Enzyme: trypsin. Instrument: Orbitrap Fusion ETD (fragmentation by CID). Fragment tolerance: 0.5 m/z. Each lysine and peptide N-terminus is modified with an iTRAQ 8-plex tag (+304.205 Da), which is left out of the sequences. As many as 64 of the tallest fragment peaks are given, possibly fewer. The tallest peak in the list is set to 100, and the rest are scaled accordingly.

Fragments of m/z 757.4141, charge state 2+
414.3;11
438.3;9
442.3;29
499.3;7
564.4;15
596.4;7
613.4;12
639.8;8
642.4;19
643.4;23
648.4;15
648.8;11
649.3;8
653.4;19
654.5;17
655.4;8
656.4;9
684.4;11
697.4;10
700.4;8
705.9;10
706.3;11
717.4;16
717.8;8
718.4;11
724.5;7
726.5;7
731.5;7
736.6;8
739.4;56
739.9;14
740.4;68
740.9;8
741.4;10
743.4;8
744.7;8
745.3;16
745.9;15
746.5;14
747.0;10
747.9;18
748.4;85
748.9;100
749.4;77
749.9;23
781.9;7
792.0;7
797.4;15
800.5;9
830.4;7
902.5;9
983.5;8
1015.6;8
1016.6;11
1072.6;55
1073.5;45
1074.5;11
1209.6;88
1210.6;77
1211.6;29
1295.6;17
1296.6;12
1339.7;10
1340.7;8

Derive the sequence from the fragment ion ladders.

For precursor m/z 757.4141 and charge 2+: neutral mass 1512.814 Da.

y ladder from the C-terminus, baseline water + proton = 19.018:
y? 717.4: +698.4 = a gap, not read here
y? 830.4: +113.0 = L/I
y? 1015.6: +185.2 = perhaps A + N, or G + Q (order unknown)
y? 1072.6: +57.0 = G
Final y -> MH+: 441.2 = H with the terminal +304.21

From the N-terminus, the b series, with one proton (1.007) as its origin:
b1 442.3: +441.3 = H with the terminal +304.21
b2 499.3: +57.0 = G
b3 613.4: +114.1 = N
b4 684.4: +71.0 = A
b5 797.4: +113.0 = L/I
b6 983.5: +186.1 = W
b? 1339.7: +356.2 = a gap, not read here
Last b -> MH+ - H2O (whole peptide): 156.1 = R

What the steps support is HGNALW[gap 356.2]R; they leave the rest open. Read L as L or I.

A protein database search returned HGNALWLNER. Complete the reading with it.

LNE weighs 356.170, for the gap of 356.2.
Its calculated mass is 1512.810 Da, and the precursor gives 1512.814.

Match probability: 0.99
Peaks accounted for: a1 = 414.3; b1 = 442.3; b2 = 499.3; b3-NH3 = 596.4; b3 = 613.4; a4 = 656.4; b4 = 684.4; y5 = 717.4; precursor-H2O²⁺ = 748.4; b5 = 797.4; y6 = 830.4; b6 = 983.5; y8 = 1015.6; y9 = 1072.6; y9 13C = 1073.5; b9 = 1339.7; b9 13C = 1340.7